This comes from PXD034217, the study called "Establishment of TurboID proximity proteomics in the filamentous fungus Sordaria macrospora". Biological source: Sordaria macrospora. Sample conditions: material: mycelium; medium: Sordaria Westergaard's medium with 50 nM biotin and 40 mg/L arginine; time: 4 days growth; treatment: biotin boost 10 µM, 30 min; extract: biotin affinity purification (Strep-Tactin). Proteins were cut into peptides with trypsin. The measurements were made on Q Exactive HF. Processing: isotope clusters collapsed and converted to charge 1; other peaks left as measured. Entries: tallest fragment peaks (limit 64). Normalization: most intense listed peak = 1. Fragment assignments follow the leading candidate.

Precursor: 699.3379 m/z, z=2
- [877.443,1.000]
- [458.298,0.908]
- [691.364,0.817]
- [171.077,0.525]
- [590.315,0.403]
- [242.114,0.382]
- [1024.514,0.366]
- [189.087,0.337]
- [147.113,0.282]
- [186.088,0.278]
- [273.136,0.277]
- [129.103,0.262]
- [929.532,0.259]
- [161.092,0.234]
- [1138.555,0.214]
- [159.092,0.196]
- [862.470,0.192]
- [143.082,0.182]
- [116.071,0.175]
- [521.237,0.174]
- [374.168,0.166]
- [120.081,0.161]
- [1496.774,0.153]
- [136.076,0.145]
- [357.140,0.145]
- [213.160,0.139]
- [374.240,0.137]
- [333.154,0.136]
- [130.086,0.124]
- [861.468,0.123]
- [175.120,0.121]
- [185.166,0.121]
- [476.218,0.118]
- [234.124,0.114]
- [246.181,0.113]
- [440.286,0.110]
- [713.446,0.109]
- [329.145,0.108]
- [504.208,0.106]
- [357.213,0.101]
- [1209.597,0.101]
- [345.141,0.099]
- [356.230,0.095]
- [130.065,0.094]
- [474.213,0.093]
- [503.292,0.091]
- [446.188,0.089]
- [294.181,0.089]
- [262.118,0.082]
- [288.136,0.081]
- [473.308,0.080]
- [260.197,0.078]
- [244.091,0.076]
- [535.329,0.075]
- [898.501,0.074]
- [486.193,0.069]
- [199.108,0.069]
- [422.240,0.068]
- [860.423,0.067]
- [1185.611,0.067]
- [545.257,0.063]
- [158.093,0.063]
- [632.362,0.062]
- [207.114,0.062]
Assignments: {"120.081": "immonium F", "129.103": "y1-18", "130.086": "y1-17", "147.113": "y1", "158.093": "internal AN-28", "159.092": "immonium W", "161.092": "a2", "171.077": "b2-18", "186.088": "internal AN", "189.087": "b2", "234.124": "internal NF-28", "242.114": "b3-18", "246.181": "y2", "262.118": "internal NF", "288.136": "internal WT", "333.154": "internal ANF", "345.141": "internal SEQ", "356.230": "y3-18", "357.140": "b4-17", "357.213": "y3-17", "374.168": "b4", "374.240": "y3", "446.188": "internal TSEQ", "504.208": "b5-17", "521.237": "b5", "590.315": "y5", "691.364": "y6", "860.423": "y7-17", "877.443": "y7", "1024.514": "y8", "1138.555": "y9", "1209.597": "y10"}
Peptide call: STANFWTSEQVK (confidence 0.99)
Mods: none | Calculated mass: 1396.6623 Da | Precursor error: -0.7 ppm | Matched intensity: 63% | Bond coverage: 9 of 11 | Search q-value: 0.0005 | Organism: Sordaria macrospora | Residues the ladder does not order: S1-T2, S8-E9